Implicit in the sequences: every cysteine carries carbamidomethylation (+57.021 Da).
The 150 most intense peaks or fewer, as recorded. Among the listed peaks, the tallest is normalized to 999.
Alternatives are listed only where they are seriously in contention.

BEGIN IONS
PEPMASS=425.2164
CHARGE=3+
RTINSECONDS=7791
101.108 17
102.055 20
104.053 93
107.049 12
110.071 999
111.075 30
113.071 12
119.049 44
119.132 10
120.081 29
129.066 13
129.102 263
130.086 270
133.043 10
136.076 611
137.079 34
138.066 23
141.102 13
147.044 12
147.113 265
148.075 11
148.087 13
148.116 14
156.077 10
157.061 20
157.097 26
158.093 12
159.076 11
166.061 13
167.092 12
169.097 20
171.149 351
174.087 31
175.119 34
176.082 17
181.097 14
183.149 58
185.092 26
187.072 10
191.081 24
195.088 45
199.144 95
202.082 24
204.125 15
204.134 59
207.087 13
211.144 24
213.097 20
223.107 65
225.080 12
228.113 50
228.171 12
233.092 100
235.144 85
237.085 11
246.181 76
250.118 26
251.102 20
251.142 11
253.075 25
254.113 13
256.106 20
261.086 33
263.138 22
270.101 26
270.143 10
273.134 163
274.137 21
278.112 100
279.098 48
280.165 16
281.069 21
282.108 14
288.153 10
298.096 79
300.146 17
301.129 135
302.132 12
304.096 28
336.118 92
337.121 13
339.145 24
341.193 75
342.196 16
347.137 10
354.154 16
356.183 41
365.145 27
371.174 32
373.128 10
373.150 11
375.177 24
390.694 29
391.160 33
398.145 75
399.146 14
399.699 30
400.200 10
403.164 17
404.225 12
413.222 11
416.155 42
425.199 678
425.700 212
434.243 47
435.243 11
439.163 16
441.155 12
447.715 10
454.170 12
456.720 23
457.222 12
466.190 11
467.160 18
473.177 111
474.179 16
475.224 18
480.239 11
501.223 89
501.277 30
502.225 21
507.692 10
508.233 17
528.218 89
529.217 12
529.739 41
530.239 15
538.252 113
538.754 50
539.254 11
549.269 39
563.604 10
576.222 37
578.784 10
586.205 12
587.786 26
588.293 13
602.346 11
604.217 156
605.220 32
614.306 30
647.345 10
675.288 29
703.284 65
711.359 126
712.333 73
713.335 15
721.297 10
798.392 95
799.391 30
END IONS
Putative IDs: {"VVYNSPICHGK": "firm, 99%"}
PTMs: only the fixed ones
Formula: C56H88N16O16S
Monoisotopic mass: 1272.6285 Da
Bonds covered: 10 of 10
Residues the ladder does not order: none
Assigned peaks: immonium K at 101.108 | immonium H at 110.071 | immonium H isotope at 111.075 | y1-H2O at 129.102 | y1-NH3 at 130.086 | immonium C(cam) at 133.043 | immonium Y at 136.076 | immonium Y isotope at 137.079 | y1 at 147.113 | y1 isotope at 148.116 | internal-SP-CO at 157.097 | internal-HG-CO at 167.092 | a2 at 171.149 | internal-NS-CO at 174.087 | internal-PI-CO at 183.149 | internal-SP at 185.092 | internal-HG at 195.088 | b2 at 199.144 | internal-NS at 202.082 | y2 at 204.134 | internal-PI at 211.144 | internal-VY-CO at 235.144 | internal-YN-CO at 250.118 | internal-VY at 263.138 | internal-CH-CO at 270.101 | internal-YN at 278.112 | internal-CH at 298.096 | y3 at 341.193 | y3 isotope at 342.196 | internal-YNS-H2O at 347.137 | y6++ at 356.183 | internal-YNS at 365.145 | internal-PIC at 371.174 | y7-H2O++ at 390.694 | y7++ at 399.699 | y7++ isotope at 400.200 | y8-H2O++ at 447.715 | y8++ at 456.720 | y8++ isotope at 457.222 | y4 at 501.223 | y4 isotope at 502.225 | internal-PICH at 508.233 | y9-NH3++ at 529.739 | y9-NH3++ isotope at 530.239 | y9++ at 538.252 | y9++ isotope at 538.754 | y9++ 2nd isotope at 539.254 | y10-H2O++ at 578.784 | y10++ at 587.786 | y5 at 614.306 | y6 at 711.359 | y7 at 798.392 | y7 isotope at 799.391

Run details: The sample comes from Brugia malayi. Sample details: material: whole worms; time: adult male; treatment: PNGase F deglycosylation in 18O water; extract: total tryptic peptides (no enrichment). Peptides were generated by digestion with trypsin. Run on Q Exactive.